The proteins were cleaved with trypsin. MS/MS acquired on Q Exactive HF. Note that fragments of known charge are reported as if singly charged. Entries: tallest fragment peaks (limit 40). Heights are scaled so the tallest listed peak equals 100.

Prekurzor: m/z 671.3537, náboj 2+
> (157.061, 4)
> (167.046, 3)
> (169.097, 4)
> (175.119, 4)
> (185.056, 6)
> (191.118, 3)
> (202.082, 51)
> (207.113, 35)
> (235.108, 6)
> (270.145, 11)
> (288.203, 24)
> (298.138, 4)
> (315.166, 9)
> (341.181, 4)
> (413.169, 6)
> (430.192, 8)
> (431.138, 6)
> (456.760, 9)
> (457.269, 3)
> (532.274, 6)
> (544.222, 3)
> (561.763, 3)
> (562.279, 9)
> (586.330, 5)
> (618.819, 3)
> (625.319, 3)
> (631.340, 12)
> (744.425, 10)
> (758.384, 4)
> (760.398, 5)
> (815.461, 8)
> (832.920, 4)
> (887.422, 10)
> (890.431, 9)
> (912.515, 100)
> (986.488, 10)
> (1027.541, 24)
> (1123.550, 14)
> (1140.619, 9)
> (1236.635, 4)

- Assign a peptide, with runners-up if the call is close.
  1) SNLDPALVEDIR, near certain

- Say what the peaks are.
  169.097 (internal PA), 175.119 (y(1)), 185.056 (b(2)-17), 202.082 (b(2)), 288.203 (y(2)), 298.138 (b(3)-17), 315.166 (b(3)), 413.169 (b(4)-17), 430.192 (b(4)), 456.760 (y(8)^2), 532.274 (y(4)), 625.319 (internal PALVED), 631.340 (y(5)), 744.425 (y(6)), 815.461 (y(7)), 912.515 (y(8)), 1027.541 (y(9)), 1140.619 (y(10))